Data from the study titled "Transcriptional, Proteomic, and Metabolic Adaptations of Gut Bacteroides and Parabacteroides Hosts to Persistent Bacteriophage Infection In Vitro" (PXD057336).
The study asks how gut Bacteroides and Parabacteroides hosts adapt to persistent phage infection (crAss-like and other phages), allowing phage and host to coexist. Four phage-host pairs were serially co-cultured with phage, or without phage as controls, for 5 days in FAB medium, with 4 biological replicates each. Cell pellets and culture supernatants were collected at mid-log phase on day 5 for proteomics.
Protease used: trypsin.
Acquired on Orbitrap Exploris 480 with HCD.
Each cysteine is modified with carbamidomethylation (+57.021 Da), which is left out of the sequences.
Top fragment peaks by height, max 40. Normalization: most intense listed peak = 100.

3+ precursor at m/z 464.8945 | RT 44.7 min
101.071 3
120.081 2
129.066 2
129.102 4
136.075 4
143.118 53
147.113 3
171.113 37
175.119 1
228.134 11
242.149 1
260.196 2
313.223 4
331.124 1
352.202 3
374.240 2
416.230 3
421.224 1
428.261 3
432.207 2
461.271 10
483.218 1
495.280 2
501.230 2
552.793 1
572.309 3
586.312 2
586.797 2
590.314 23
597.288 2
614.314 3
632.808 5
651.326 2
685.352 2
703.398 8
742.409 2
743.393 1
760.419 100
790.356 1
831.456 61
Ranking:
* GACDERIYPVGR (0.90)
Molecular formula: C58H93N19O19S; Precursor error: +0.1 ppm; Share of listed intensity explained: 6%; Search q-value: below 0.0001; Neutral mass: 1391.662 Da
Interpreted peaks:
101.071  a_2
129.066  b_2
136.075  Imm-Y
175.119  y_1
428.261  y_4
495.280  y_8^2+
552.793  y_9^2+
632.808  y_10^2+
Likely also present: VAGLESNIK/2 at m/z 465.77, with y_1 147.113, b_2 171.113, b_3 228.134, y_2 260.196, y_3 374.240, y_4 461.271, y_5 590.314, y_6 703.398, y_7 760.419, y_8 831.456